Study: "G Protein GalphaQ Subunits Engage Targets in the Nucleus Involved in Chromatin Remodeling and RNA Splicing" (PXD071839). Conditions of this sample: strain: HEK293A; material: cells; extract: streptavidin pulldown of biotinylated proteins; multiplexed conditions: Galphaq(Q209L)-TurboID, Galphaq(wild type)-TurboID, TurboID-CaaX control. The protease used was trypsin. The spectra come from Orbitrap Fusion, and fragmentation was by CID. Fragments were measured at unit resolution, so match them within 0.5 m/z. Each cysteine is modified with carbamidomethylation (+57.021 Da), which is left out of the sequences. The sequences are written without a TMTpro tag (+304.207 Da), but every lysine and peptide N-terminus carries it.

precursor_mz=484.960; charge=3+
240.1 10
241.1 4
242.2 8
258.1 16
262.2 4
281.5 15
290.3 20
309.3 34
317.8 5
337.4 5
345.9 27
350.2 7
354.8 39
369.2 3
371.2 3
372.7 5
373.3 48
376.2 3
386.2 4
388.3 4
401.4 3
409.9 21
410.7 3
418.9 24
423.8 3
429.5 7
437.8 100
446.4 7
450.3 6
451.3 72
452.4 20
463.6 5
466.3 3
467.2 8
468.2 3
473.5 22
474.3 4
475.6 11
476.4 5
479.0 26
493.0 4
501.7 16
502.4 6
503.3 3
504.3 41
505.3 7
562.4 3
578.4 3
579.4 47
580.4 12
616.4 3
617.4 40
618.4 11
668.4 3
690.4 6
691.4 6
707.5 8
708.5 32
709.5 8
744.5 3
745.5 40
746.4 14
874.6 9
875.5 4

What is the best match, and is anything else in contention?
AQIQEQK, secure, 99%

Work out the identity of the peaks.
- y2²⁺, 290.3
- b3²⁺, 309.3
- y3²⁺, 354.8
- b4²⁺, 373.3
- b1, 376.2
- y4-H2O²⁺, 409.9
- y4²⁺, 418.9
- b5²⁺, 437.8
- y1, 451.3
- y1 isotope, 452.4
- y5²⁺, 475.6
- precursor-H2O³⁺, 479.0
- b6²⁺, 501.7
- b2, 504.3
- b2 isotope, 505.3
- y2-NH3, 562.4
- y2, 579.4
- y2 isotope, 580.4
- b3, 617.4
- b3 isotope, 618.4
- y3-H2O, 690.4
- y3, 708.5
- y3 isotope, 709.5
- b4, 745.5
- b4 isotope, 746.4
- b5, 874.6
- b5 isotope, 875.5

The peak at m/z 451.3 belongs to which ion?
The m/z 451.3 peak is y1, meaning the last residue (K), charge 1+.

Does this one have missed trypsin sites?
Zero missed sites.

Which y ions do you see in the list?
y1, y2, y3, y4 and y5.